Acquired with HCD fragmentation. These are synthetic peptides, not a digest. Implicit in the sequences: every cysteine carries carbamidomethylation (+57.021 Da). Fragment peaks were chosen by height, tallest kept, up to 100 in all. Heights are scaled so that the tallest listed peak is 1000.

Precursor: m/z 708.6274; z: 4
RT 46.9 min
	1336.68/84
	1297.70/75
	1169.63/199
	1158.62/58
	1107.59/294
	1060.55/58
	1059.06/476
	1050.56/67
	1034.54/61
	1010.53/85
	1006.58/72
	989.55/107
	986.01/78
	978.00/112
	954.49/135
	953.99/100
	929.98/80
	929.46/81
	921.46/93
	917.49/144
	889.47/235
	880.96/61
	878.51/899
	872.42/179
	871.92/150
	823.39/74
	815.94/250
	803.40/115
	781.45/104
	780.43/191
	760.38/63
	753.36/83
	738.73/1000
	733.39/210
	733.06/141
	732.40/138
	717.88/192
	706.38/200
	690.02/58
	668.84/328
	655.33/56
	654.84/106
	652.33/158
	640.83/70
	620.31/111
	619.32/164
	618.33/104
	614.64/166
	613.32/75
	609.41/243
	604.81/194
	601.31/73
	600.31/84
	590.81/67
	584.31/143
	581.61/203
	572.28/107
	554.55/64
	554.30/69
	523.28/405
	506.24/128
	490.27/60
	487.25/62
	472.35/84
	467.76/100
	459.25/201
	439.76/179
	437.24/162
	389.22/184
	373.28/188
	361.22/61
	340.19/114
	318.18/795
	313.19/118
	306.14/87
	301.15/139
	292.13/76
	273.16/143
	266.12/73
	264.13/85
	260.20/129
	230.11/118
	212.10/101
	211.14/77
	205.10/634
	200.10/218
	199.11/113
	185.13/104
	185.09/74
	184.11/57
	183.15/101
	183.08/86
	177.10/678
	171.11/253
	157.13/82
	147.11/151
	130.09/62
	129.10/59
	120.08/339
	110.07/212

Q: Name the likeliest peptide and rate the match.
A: GFLAQTPPLEFPVHQYQPGDHVLIK
Chance of being right: 0.99

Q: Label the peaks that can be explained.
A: 110.07 (immonium H), 120.08 (immonium F), 129.10 (y1-H2O), 130.09 (y1-NH3), 147.11 (y1), 157.13 (internal LA-CO), 171.11 (internal TP-CO), 177.10 (a2), 183.15 (internal PL-CO), 185.13 (internal LA), 199.11 (internal TP), 200.10 (internal AQ), 205.10 (b2), 211.14 (internal PL), 212.10 (internal QT-H2O), 230.11 (internal QT), 260.20 (y2), 264.13 (internal QY-CO), 292.13 (internal QY), 301.15 (internal AQT), 313.19 (internal LAQ), 318.18 (b3), 340.19 (internal PLE), 361.22 (a4), 373.28 (y3), 389.22 (b4), 437.24 (internal PPLE), 439.76 (y8²⁺), 472.35 (y4), 487.25 (internal PLEF), 506.24 (internal PGDHV), 584.31 (internal PPLEF), 600.31 (b6-H2O), 609.41 (y5), 618.33 (b6), 619.32 (internal PGDHVL), 640.83 (y11-NH3²⁺), 706.38 (y18³⁺), 717.88 (y12²⁺), 738.73 (y19³⁺), 815.94 (y14²⁺), 878.51 (y8), 880.96 (y15-NH3²⁺), 889.47 (y15²⁺), 953.99 (y16²⁺), 954.49 (y16²⁺ isotope), 989.55 (y9-NH3), 1006.58 (y9), 1010.53 (y17²⁺), 1059.06 (y18²⁺), 1107.59 (y19²⁺), 1169.63 (y10), 1297.70 (y11)

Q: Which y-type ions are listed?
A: y1, y2, y3, y4, y5, y8, y9, y10, y11, y12, y14, y15, y16, y17, y18 and y19.